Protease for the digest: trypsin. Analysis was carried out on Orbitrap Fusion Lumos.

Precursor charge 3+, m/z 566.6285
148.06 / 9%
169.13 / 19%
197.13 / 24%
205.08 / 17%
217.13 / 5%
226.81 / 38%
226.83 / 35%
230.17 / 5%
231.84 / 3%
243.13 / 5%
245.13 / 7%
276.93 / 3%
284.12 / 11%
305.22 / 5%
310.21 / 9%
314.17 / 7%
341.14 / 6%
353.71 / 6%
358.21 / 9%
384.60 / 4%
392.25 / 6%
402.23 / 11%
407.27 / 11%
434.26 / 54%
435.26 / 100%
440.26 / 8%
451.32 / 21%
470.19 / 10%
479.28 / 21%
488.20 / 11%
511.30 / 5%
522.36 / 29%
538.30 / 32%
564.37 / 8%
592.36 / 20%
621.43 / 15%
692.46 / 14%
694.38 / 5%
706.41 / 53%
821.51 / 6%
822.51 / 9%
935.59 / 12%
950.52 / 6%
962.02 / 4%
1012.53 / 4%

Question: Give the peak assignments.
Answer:
148.06 → y1 +E
205.08 → y2 +G
488.20 → y5 +PGE
392.25 → b1 +[TMTpro]-S
479.28 → b2 +S
592.36 → b3 +I
706.41 → b4 +N
950.52 → b6 +PF
470.19 → y5-H2O
564.37 → a3
284.12 → int. PGE
341.14 → int. PGEG
358.21 → int. PFL
305.22 → intact tag

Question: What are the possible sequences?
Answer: [TMTpro]-SSINPFLFPGEGE (very high, 99%)

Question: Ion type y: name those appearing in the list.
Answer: y1, y2 and y5.

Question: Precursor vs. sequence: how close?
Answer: The expected m/z is 566.6284, making the error +0.2 ppm.

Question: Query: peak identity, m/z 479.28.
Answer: For m/z 479.28, the assignment is b2: the first 2 residues (SS), charge 1+.

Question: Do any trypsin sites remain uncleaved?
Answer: Missed sites: 0.